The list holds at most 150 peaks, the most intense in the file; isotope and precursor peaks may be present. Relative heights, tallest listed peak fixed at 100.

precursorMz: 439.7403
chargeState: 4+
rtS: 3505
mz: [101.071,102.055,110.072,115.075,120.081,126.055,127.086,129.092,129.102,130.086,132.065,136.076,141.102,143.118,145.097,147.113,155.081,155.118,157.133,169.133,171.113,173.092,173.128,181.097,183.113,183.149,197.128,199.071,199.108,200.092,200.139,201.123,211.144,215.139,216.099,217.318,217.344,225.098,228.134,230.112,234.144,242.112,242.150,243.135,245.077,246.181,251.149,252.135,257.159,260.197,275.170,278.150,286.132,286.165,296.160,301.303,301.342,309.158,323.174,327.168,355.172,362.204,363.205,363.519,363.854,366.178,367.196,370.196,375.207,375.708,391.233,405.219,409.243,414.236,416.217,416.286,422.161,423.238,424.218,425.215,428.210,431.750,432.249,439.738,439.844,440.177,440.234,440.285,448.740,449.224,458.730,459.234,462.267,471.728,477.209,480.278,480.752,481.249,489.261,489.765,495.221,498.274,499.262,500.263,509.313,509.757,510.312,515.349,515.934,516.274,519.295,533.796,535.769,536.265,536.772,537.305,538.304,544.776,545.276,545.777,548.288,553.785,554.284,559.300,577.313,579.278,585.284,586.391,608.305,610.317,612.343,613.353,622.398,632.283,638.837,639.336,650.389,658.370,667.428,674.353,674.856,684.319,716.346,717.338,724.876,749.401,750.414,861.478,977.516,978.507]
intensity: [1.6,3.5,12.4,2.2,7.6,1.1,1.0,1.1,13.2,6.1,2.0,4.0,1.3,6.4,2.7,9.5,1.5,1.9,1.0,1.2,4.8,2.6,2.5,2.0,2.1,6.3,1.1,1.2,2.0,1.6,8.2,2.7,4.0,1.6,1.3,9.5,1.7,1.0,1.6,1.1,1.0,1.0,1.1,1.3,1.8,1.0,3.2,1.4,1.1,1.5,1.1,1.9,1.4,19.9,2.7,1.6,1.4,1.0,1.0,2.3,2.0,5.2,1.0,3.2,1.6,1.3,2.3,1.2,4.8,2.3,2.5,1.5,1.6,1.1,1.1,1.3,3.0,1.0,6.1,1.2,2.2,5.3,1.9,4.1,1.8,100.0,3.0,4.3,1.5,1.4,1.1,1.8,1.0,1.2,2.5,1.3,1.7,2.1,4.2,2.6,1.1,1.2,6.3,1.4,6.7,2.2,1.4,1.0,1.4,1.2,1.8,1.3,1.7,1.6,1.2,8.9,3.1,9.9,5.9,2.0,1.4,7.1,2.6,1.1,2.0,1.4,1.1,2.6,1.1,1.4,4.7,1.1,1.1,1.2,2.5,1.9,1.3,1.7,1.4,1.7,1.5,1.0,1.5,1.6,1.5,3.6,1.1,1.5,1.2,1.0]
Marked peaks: 147.113 y1 +K | 275.170 y2 +Q | 362.204 y3 +S | 499.262 y4 +H | 612.343 y5 +I | 749.401 y6 +H | 375.207 y6^2 | 431.750 y7^2 +L | 977.516 y8 +D | 489.261 y8^2 | 553.785 y9^2 +E | 610.317 y10^2 +L | 638.837 y11^2 +G | 674.353 y12^2 +A | 724.876 y13^2 +T | 515.934 y14^3 +P | 548.288 y15^3 +P | 211.144 b2 +LP | 409.243 b4 +PT | 480.278 b5 +A | 537.305 b6 +G | 650.389 b7 +L | 129.102 y1-18 | 130.086 y1-17 | 257.159 y2-18 | 173.092 y3-17^2 | 481.249 y4-18 | 423.238 y7-17^2 | 480.752 y8-17^2 | 544.776 y9-18^2 | 391.233 b4-18 | 462.267 b5-18 | 519.295 b6-18 | 183.149 a2 | 439.738 precursor^4 | 230.112 int. TAG | 242.150 int. AGL | 278.150 int. PPT-18 | 296.160 int. PPT | 327.168 int. PTAG | 366.178 int. DLH | 367.196 int. PPTA | 424.218 int. PPTAG | 495.221 int. EDLH | 101.071 imm. Q | 102.055 imm. E | 110.072 imm. H | 363.205 y3 13C | 375.708 y6^2 13C | 432.249 y7^2 13C | 489.765 y8^2 13C | 500.263 y4 13C | 538.304 b6 13C | 545.276 y9-18^2 13C | 545.777 y9-18^2 13C2 | 554.284 y9^2 13C | 639.336 y11^2 13C | 674.856 y12^2 13C
Match: LPPTAGLEDLHIHSQK
Match confidence: 99%
PTMs: none; Monoisotopic mass: 1754.9315 Da; Protein's organism: Mus musculus; Neutral mass: 1754.932 Da; Stretches of unproven order: none

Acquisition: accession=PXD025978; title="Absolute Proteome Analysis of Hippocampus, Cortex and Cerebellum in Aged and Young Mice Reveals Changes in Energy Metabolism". Sample organism: Mus musculus. The sample: strain: C57BL/10J; extract: SDS lysate, MED FASP LysC and trypsin digest. The enzyme used for digestion was trypsin. Acquisition details: instrument Q Exactive HF, fragmentation HCD.